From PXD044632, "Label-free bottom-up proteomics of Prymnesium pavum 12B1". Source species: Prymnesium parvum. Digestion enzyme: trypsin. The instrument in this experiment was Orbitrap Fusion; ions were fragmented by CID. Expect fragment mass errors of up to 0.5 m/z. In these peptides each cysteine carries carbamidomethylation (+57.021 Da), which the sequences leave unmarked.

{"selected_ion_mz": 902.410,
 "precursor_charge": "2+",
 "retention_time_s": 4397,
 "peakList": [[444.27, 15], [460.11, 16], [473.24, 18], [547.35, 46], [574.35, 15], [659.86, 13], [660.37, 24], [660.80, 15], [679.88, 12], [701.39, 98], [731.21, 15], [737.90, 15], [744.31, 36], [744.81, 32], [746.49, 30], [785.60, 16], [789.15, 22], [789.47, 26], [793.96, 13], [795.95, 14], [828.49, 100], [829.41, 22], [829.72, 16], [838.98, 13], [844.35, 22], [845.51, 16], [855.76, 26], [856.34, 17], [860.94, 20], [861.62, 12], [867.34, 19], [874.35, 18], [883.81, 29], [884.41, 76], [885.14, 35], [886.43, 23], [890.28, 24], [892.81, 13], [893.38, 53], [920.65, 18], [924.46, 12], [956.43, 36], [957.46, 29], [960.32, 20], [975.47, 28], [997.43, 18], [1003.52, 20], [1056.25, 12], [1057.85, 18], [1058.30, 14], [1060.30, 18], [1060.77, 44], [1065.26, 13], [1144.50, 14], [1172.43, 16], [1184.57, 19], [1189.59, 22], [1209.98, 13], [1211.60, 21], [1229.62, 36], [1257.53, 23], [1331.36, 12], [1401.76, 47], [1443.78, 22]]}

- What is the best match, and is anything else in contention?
  GEESPDEGTLELGESVR
Estimated confidence: 99%

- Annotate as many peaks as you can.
  y5 547.35, y6 660.37, y7 789.47, y9 1003.52, y10 1060.77, y11 1189.59, y13 1401.76, y13(2+) 701.39, y14(2+) 744.81, b7 744.31, b11 1144.50, b12 1257.53, b14 1443.78, y4-17 473.24, b9-18 884.41, b10-18 997.43, a9 or y16(2+) 874.35, p-18(2+) 893.38